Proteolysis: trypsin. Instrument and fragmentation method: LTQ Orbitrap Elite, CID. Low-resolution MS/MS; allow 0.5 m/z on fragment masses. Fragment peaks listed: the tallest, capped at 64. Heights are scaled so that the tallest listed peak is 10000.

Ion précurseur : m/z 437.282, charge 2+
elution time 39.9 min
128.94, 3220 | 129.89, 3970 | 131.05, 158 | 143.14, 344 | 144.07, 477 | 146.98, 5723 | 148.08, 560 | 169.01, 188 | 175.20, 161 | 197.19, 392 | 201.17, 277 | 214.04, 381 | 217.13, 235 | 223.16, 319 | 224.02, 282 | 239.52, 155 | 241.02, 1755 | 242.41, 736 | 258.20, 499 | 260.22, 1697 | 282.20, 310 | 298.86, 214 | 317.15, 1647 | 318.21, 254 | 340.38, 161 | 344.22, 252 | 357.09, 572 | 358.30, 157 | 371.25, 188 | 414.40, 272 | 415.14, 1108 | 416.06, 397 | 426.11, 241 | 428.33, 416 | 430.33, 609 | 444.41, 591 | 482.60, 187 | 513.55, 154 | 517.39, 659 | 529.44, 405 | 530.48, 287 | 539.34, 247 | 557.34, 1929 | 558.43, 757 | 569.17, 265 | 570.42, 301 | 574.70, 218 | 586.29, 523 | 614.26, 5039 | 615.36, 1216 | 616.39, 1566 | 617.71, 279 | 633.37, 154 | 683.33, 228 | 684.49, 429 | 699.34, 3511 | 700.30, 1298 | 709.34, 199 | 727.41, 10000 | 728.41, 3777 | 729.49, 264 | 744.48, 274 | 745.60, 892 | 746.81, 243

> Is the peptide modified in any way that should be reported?
Negative.

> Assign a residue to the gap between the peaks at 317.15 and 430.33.
The residue matching the gap of 113.18 is leucine or isoleucine (L/I), residue mass 113.08.

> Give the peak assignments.
146.98 → y1 +K
260.22 → y2 +L
317.15 → y3 +G
430.33 → y4 +L
517.39 → y5 +S
616.39 → y6 +V
258.20 → b2 +TR
357.09 → b3 +V
444.41 → b4 +S
557.34 → b5 +L
614.26 → b6 +G
727.41 → b7 +L
128.94 → y1-18
241.02 → b2-17
539.34 → b5-18
558.43 → b5+i
615.36 → b6+i
728.41 → b7+i

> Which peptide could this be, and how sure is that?
TRVSLGLK - 0.99

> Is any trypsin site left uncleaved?
Missed sites: 1, after R2.

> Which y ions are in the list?
y1, y2, y3, y4, y5 and y6.

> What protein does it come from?
Small ribosomal subunit protein bS1 (rpsA, P0AG69), residues 253 to 260.

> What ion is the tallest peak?
The peak at m/z 727.41 belongs to b7, i.e. the first 7 residues (TRVSLGL), charge 1+.